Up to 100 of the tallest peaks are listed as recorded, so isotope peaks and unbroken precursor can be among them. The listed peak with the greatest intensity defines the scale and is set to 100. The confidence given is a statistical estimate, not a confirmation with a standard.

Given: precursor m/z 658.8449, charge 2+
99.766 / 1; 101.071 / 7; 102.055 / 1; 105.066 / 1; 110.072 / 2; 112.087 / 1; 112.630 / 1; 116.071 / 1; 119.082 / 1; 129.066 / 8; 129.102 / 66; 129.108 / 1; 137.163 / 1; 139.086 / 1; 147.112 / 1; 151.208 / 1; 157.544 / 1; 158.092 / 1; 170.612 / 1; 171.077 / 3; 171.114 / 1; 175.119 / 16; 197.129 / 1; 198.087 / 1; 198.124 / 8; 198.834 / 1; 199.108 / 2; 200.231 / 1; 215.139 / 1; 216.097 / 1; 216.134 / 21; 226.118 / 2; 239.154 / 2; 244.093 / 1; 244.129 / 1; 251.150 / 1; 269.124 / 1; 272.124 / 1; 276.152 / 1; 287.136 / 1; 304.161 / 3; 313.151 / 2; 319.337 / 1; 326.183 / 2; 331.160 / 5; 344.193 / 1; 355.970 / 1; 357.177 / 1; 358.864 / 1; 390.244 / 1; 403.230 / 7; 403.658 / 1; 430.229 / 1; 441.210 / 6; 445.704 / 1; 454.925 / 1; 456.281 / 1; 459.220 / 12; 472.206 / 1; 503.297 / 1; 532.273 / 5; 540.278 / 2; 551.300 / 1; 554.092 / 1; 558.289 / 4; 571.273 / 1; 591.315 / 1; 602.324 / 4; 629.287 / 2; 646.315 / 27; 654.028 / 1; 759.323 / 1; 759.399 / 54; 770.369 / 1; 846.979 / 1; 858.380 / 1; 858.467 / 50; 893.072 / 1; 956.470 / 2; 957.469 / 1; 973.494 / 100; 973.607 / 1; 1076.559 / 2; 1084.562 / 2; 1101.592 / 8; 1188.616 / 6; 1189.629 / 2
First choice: GASKDVLNEVER
Match confidence: 99%
Mods: none; Monoisotopic mass: 1315.6732 Da; Source protein: T-complex protein 1 subunit gamma (A0A3Q0KEY1); Position in protein: 382-393; Residues whose order the peaks leave open: G1-A2
Fragment annotation: 973.494 -> y8, 759.399 -> y6, 858.467 -> y7, 646.315 -> y5, 216.134 -> internal SK, 175.119 -> y1, 459.220 -> b5, 1101.592 -> y9, 198.124 -> internal SK-H2O, 129.066 -> b2, 403.230 -> y3, 101.071 -> a2, 441.210 -> b5-H2O, 1188.616 -> y10, 532.273 -> y4, 331.160 -> internal SKD, 558.289 -> b6, 304.161 -> y2, 629.287 -> y5-NH3, 326.183 -> b4-H2O, 1189.629 -> y10 13C, 956.470 -> y8-NH3, 540.278 -> b6-H2O, 313.151 -> internal SKD-H2O, 1084.562 -> y9-NH3, 430.229 -> internal SKDV, 244.093 -> internal NE, 244.129 -> internal KD, 102.055 -> imm E, 472.206 -> internal NEVE, 357.177 -> internal LNE, 216.097 -> b3, 456.281 -> internal KDVL, 287.136 -> y2-NH3, 551.300 -> y9(2+), 344.193 -> b4, 158.092 -> y1-NH3, 112.087 -> imm R-NH3, 198.087 -> b3-H2O, 957.469 -> y8-NH3 13C

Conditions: Species of origin: Schistosoma mansoni. Sample details: material: esophageal fragment; time: adult, 45 days after mouse infection. Cleavage enzyme: trypsin.